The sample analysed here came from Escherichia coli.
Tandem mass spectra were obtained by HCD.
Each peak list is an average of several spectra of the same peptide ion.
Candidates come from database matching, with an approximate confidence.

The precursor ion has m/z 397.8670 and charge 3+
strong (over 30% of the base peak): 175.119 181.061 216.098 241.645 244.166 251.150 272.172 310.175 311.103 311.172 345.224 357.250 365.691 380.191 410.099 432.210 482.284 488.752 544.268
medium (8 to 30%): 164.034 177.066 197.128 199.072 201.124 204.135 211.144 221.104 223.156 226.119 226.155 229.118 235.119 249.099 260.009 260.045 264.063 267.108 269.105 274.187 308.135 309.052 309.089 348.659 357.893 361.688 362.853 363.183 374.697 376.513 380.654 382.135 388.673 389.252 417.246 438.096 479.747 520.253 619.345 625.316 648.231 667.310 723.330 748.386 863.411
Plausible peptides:
- SQIDEHHAVR: confident
Molecular formula: C49H78N18O17; Theoretical neutral mass: 1190.5792 Da; Explained intensity: 51%; Backbone bonds with an ion: 8 of 9; From protein: Aminomethyltransferase (gcvT, P27248); Residues: 32-41; Species: Escherichia coli; Stretches of unproven order: S1-Q2
Fragment assignments:
- 482.284: y4
- 175.119: y1
- 432.210: y7^2
- 488.752: y8^2
- 345.224: y3
- 216.098: b2
- 310.175: y5^2
- 544.268: y9-NH3^2
- 311.172: b3-H2O
- 241.645: y4^2
- 365.691: y6-H2O^2
- 267.108: internal EH
- 374.697: y6^2
- 249.099: internal EH-H2O
- 619.345: y5
- 863.411: y7
- 274.187: y2
- 748.386: y6
- 199.072: b2-NH3
- 229.118: internal ID
- 201.124: internal ID-CO
- 382.135: internal DEH
- 479.747: y8-H2O^2